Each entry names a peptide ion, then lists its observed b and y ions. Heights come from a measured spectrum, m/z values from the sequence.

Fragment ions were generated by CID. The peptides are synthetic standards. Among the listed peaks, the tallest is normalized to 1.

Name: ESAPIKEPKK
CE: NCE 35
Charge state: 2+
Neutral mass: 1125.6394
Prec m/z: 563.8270
Product m/z	height	label
372.26	0.91	y3
420.27	0.64	y7^2+
455.79	0.45	y8^2+
490.77	0.18	b9^2+
499.31	0.73	y9^2+
501.30	0.18	y4
629.40	0.27	y5
742.48	0.09	y6
755.39	0.73	b7
839.53	1.00	y7
980.54	0.64	b9
//

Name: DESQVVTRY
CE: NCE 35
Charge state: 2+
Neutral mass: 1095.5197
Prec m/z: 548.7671
Product m/z	height	label
182.08	0.23	y1
245.08	0.11	b2
332.11	0.03	b3
338.18	0.14	y2
383.22	0.01	y6^2+
426.73	0.14	y7^2+
439.23	0.26	y3
458.23	1.00	b8^2+
460.17	0.08	b4
491.25	0.08	y8^2+
538.30	0.38	y4
559.24	0.18	b5
637.37	0.19	y5
658.30	0.18	b6
759.35	0.08	b7
765.43	0.05	y6
852.46	0.14	y7
915.45	0.60	b8
//

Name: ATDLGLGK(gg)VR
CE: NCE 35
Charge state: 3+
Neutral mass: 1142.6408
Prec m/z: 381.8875
Product m/z	height	label
173.09	0.15	b2
175.12	0.05	y1
258.67	0.02	y3^2+
274.19	0.07	y2
287.18	0.13	y4^2+
288.12	0.03	b3
343.72	0.08	y5^2+
372.23	0.18	y6^2+
401.20	0.02	b4
428.77	0.11	y7^2+
458.22	0.06	b5
486.29	1.00	y8^2+
516.33	0.09	y3
536.81	0.15	y9^2+
571.31	0.03	b6
573.35	0.12	y4
743.45	0.03	y6
//

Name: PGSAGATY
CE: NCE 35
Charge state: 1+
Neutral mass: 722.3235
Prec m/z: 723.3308
Product m/z	height	label
242.11	0.15	b3
283.13	0.15	y2
313.15	0.29	b4
370.17	0.37	b5
411.19	0.02	y4
441.21	0.93	b6
482.22	0.12	y5
542.26	1.00	b7
569.26	0.10	y6
626.28	0.10	y7
//

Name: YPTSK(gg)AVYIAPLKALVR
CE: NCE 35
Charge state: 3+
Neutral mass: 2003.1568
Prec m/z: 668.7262
Product m/z	height	label
261.12	0.05	b2
274.19	0.02	y2
293.71	0.02	y5^2+
350.25	0.02	y6^2+
362.17	0.04	b3
381.69	0.01	b6^2+
387.27	0.03	y3
398.77	0.48	y7^2+
431.23	0.04	b7^2+
434.29	0.18	y8^2+
449.20	0.02	b4
458.31	0.21	y4
490.83	0.07	y9^2+
512.76	0.04	b8^2+
569.30	0.04	b9^2+
572.37	0.15	y10^2+
586.40	0.23	y5
604.82	0.04	b10^2+
621.90	0.12	y11^2+
653.35	0.06	b11^2+
657.42	0.32	y12^2+
691.34	0.05	b5
699.49	0.12	y6
709.89	0.02	b12^2+
762.38	0.07	b6
773.94	0.01	b13^2+
778.49	0.18	y13^2+
796.54	1.00	y7
809.45	0.03	b14^2+
822.00	0.15	y14^2+
861.45	0.13	b7
866.00	0.03	b15^2+
867.58	0.31	y8
872.53	0.54	y15^2+
915.53	0.04	b16^2+
921.05	0.11	y16^2+
980.66	0.09	y9
1024.51	0.07	b8
1137.59	0.05	b9
1143.72	0.05	y10
1208.63	0.11	b10
//

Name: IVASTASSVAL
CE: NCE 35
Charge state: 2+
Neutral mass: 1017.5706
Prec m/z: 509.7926
Product m/z	height	label
203.14	0.41	y2
213.16	0.08	b2
284.20	0.08	b3
302.21	0.06	y3
371.23	0.08	b4
389.24	0.27	y4
472.28	0.30	b5
476.27	0.35	y5
543.31	0.35	b6
547.31	0.28	y6
630.35	0.23	b7
648.36	0.07	y7
717.38	0.08	b8
735.39	0.15	y8
806.43	0.08	y9
816.45	0.49	b9
887.48	1.00	b10
905.49	0.08	y10
//

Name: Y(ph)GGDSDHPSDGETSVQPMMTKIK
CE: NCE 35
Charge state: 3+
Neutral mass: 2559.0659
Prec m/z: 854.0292
Product m/z	height	label
260.20	0.05	y2
301.06	0.08	b2
310.69	0.01	y5^2+
358.08	0.07	b3
376.21	0.01	y6^2+
388.29	0.14	y3
406.62	0.01	b7^2+
424.74	0.40	y7^2+
455.14	0.03	b8^2+
473.11	0.21	b4
489.34	0.36	y4
538.30	0.11	y9^2+
556.17	0.05	b10^2+
560.14	0.05	b5
581.82	0.16	y10^2+
584.68	0.20	b11^2+
620.38	0.40	y5
632.34	0.37	y11^2+
649.20	0.22	b12^2+
675.17	0.19	b6
696.86	0.15	y12^2+
699.73	0.31	b13^2+
725.38	1.00	y13^2+
743.24	0.17	b14^2+
751.42	0.31	y6
782.89	0.06	y14^2+
792.78	0.25	b15^2+
812.22	0.83	b7
826.41	0.14	y15^2+
848.47	0.12	y7
856.81	0.01	b16^2+
874.93	0.46	y16^2+
905.33	0.06	b17^2+
909.28	0.07	b8
943.46	0.53	y17^2+
970.85	0.09	b18^2+
976.53	0.82	y8
996.31	0.07	b9
1000.97	0.14	y18^2+
1036.37	0.15	b19^2+
1044.49	0.54	y19^2+
1075.60	0.30	y9
1086.90	0.08	b20^2+
1102.00	0.04	y20^2+
1111.34	0.44	b10
1130.51	0.03	y21^2+
1150.95	0.09	b21^2+
1159.03	0.05	y22^2+
1162.63	0.23	y10
1168.36	0.13	b11
1207.49	0.32	b22^2+
1263.68	0.09	y11
1297.40	0.41	b12
1398.45	0.08	b13
1449.74	0.13	y13
1485.48	0.06	b14
1584.55	0.13	b15
1651.80	0.02	y15
1712.61	0.15	b16
//